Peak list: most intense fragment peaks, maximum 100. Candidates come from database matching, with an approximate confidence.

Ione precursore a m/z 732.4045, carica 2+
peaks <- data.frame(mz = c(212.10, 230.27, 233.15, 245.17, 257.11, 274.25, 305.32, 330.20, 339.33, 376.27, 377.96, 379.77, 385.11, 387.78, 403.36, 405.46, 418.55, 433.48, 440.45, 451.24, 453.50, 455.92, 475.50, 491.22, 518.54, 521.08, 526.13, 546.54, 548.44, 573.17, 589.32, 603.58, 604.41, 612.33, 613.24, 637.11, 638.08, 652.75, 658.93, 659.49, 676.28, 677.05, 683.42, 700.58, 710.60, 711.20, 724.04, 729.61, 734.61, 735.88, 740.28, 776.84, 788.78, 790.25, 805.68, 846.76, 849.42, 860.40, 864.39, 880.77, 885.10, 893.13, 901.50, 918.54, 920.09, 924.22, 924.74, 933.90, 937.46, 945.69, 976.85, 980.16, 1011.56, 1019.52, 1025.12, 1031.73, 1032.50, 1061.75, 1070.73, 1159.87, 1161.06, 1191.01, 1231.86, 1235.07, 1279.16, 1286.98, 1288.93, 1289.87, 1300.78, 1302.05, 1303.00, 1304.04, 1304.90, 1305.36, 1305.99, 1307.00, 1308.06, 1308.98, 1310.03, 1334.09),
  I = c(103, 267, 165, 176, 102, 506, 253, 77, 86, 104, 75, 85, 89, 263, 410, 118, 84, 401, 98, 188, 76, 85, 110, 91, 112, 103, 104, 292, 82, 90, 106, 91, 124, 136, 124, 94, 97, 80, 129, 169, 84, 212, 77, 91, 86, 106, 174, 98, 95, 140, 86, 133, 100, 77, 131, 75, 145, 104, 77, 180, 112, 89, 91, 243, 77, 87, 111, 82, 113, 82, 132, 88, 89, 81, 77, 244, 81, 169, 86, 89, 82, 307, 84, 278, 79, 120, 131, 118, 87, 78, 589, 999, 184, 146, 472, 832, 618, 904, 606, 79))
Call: [TMTpro]-QLIESADEVR
Reliability: 0.99
Mods: a TMTpro tag on the N-terminus
Elemental formula: C56[13C]7H107N15[15N]2O22
Mass error: -0.5 ppm
Bond coverage: 7 of 9
Protein match: Transcription initiation factor TFIID subunit 1 (Taf1, Q80UV9)
Position in protein: 1349-1358
Organism: Mus musculus
Precursor neutral mass: 1462.794 Da
Order not shown by the fragments: A6-D7, V9-R10
Assigned peaks: y2 = 274.25; y3 = 403.36; a1 = 405.46; b1 = 433.48; a2 or y4 = 518.54; b2 = 546.54; y5 = 589.32; b3 = 659.49; y6 = 676.28; b4 = 788.78; y7 = 805.68; y8 = 918.54; y9 = 1031.73; b7 = 1061.75; b8 = 1191.01

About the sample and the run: Origin (species): Mus musculus. Experimental condition: material: cerebellum; tmt mix: wild type and Fmr1 knockout. Digestion of the proteins employed trypsin. Setup: Orbitrap Eclipse, HCD. Expect fragment mass errors of up to 0.5 m/z.